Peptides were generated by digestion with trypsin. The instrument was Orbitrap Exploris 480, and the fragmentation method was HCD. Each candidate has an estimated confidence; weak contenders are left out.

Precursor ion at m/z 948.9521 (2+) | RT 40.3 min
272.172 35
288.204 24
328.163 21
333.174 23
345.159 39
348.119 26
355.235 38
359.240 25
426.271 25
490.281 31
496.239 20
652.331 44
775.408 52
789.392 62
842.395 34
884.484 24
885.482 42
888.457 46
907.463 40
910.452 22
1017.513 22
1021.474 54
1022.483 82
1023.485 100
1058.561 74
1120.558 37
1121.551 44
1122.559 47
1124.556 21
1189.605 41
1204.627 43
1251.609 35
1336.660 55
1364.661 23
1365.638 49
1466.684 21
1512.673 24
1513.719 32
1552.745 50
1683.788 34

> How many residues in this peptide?
Peptide length = 17 residues.

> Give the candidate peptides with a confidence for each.
1) NVMSEFMGLVHGVYDAK (99%)

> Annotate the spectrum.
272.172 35 ?
288.204 24 ?
328.163 21 ?
333.174 23 y3+
345.159 39 b3+
348.119 26 ?
355.235 38 ?
359.240 25 ?
426.271 25 ?
490.281 31 ?
496.239 20 y4+
652.331 44 y6+
775.408 52 ?
789.392 62 y7+
842.395 34 y15++
884.484 24 ?
885.482 42 ?
888.457 46 y8+
907.463 40 ?
910.452 22 ?
1017.513 22 ?
1021.474 54 ?
1022.483 82 ?
1023.485 100 ?
1058.561 74 y10+
1120.558 37 ?
1121.551 44 ?
1122.559 47 ?
1124.556 21 ?
1189.605 41 y11+
1204.627 43 ?
1251.609 35 ?
1336.660 55 y12+
1364.661 23 ?
1365.638 49 ?
1466.684 21 ?
1512.673 24 ?
1513.719 32 ?
1552.745 50 y14+
1683.788 34 y15+
Another precursor seems to contribute: LIQAQSTAAMLTTFNEVDMGEVMALR/3 at m/z 947.47, with 288.20: y2+, 355.24: b3+, 359.24: y3+, 426.27: b4+, 490.28: y4+, 775.41: y7+, 884.48: b9+, 1021.47: y9+